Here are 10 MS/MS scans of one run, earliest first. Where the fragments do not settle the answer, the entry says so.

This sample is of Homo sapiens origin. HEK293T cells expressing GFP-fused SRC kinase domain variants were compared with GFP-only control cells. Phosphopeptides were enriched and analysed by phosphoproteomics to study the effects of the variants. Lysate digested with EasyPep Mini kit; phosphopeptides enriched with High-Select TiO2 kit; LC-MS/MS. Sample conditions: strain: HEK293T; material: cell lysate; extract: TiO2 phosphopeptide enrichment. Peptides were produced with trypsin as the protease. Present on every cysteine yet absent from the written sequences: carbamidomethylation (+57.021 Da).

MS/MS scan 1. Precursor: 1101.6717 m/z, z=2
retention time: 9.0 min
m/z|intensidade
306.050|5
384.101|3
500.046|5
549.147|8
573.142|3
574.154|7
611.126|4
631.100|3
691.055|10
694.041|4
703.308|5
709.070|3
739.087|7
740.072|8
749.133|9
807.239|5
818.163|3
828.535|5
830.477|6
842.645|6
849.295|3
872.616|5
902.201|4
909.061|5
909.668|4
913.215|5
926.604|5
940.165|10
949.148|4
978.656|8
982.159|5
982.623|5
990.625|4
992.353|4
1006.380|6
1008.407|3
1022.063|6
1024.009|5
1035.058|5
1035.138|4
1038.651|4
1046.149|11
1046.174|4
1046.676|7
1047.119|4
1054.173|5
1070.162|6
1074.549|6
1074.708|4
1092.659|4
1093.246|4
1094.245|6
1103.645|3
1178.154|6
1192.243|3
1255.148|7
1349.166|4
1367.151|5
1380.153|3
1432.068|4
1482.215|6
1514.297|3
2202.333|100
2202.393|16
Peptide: unassigned

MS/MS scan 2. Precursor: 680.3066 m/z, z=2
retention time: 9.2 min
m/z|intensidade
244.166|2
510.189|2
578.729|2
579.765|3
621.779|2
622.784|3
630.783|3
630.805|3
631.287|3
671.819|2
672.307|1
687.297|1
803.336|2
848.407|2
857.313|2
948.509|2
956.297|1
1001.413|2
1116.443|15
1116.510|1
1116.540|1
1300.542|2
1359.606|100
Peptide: none found

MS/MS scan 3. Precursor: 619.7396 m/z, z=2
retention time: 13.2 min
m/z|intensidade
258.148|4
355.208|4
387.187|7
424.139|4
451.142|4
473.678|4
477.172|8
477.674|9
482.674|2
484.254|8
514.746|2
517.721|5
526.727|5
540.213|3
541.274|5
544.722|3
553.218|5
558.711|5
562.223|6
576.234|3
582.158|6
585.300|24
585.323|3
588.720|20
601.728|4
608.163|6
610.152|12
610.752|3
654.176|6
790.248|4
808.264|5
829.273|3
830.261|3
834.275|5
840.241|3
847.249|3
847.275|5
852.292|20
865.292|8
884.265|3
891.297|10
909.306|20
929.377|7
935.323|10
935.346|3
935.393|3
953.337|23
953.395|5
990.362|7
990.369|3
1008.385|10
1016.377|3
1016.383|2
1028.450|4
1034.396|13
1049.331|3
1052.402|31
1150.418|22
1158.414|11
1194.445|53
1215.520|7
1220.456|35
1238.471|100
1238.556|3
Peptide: none found

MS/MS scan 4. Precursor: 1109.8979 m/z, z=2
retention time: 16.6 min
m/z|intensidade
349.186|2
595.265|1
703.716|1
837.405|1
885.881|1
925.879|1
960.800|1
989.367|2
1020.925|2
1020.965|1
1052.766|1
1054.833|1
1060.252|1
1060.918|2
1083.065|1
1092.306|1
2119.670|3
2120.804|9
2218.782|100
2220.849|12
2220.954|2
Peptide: no reliable match

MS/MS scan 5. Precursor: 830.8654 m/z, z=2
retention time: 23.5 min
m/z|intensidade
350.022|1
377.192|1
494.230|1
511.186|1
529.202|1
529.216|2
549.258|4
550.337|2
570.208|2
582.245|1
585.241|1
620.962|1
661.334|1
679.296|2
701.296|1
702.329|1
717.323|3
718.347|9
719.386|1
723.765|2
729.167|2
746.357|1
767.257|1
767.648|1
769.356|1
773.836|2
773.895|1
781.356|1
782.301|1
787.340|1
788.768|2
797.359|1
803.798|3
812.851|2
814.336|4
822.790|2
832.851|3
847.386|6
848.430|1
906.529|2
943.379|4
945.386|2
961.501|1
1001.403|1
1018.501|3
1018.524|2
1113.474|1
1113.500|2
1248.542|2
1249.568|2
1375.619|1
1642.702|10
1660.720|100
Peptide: unknown

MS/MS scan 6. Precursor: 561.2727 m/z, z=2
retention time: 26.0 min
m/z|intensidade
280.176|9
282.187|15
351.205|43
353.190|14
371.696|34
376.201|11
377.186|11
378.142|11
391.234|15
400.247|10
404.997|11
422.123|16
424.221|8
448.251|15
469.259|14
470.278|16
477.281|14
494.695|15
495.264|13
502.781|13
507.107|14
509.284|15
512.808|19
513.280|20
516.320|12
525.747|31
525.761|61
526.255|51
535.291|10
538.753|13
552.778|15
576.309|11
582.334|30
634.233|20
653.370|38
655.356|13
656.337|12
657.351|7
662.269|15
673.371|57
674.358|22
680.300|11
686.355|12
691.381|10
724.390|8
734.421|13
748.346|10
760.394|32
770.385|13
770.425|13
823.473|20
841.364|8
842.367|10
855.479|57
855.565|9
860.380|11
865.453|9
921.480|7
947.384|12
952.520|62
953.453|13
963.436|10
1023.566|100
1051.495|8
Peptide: APLS[+79.9663]PSLNSR
Chance of being right: 0.90
Elemental formula: C44H77N14O18P | Matched intensity: 32%
Peak assignments: 376.201 (y3) | 576.309 (y5) | 673.371 (y6) | 953.453 (y8) | 525.747 (y9^2) | 860.380 (b8) | 655.356 (y6-18) | 656.337 (y6-17) | 371.696 (y7-98^2) | 855.479 (y8-98) | 952.520 (y9-98) | 351.205 (b4-98) | 448.251 (b5-98) | 535.291 (b6-98) | 842.367 (b8-18) | 378.142 (internal PLS[+79.9663])

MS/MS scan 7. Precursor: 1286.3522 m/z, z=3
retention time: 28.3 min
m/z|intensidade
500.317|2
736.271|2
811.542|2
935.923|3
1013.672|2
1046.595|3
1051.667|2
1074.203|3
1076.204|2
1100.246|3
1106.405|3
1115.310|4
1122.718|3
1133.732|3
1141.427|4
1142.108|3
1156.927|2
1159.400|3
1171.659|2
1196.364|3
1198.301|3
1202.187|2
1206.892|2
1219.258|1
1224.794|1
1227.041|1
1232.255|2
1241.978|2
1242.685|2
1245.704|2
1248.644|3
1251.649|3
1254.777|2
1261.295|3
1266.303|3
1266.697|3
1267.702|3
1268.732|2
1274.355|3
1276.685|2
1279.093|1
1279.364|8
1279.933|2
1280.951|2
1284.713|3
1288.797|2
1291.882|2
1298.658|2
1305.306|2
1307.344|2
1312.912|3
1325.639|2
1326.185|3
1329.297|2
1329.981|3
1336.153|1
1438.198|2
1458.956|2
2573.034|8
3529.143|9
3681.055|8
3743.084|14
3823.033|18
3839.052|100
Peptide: unassigned

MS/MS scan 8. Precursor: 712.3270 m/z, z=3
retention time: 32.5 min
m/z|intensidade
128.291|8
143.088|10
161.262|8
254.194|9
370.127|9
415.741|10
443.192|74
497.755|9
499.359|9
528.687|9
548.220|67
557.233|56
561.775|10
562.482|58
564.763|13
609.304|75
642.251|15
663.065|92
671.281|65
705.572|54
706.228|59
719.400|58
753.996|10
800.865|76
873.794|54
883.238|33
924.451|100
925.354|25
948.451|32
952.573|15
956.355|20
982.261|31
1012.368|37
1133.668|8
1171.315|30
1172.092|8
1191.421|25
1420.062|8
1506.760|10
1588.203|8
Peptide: no peptide assigned

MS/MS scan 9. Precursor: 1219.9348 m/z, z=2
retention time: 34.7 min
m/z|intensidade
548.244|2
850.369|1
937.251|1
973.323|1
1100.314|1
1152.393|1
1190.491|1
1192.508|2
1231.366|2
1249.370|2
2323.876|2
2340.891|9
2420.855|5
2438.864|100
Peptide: unknown

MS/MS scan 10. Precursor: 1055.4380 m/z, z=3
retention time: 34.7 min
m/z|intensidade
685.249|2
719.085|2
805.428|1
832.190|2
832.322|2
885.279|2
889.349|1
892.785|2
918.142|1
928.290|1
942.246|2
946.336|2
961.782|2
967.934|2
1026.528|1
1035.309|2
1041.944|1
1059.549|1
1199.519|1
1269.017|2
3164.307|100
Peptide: no reliable match